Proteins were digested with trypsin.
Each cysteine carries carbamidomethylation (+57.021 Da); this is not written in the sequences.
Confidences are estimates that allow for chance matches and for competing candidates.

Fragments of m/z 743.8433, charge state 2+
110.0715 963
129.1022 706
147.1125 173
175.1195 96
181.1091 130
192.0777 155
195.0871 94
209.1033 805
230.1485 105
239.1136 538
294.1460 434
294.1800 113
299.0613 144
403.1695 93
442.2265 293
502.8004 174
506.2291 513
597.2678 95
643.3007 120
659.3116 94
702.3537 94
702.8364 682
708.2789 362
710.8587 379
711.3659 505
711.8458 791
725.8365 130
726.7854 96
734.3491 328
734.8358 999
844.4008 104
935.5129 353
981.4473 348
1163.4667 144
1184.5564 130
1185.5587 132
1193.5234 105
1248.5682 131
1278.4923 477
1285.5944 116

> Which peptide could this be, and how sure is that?
HTGSYLQGHPDM[Oxidation]K (99%)

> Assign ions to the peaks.
  147.11 y(1)
  294.15 y(2)
  506.23 y(4)
  1248.57 y(11)
  239.11 b(2)
  659.31 b(6)
  844.40 b(8)
  981.45 b(9)
  1193.52 b(11)
  597.27 b(11)^2
  129.10 y(1)-H2O
  230.15 y(2)-CH4SO
  442.23 y(4)-CH4SO
  734.84 precursor-H2O^2
  110.07 immonium H

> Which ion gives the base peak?
mz=734.8358; ion=precursor-H2O^2; description=the whole peptide after loss of water

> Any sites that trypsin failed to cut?
Missed cleavages: none.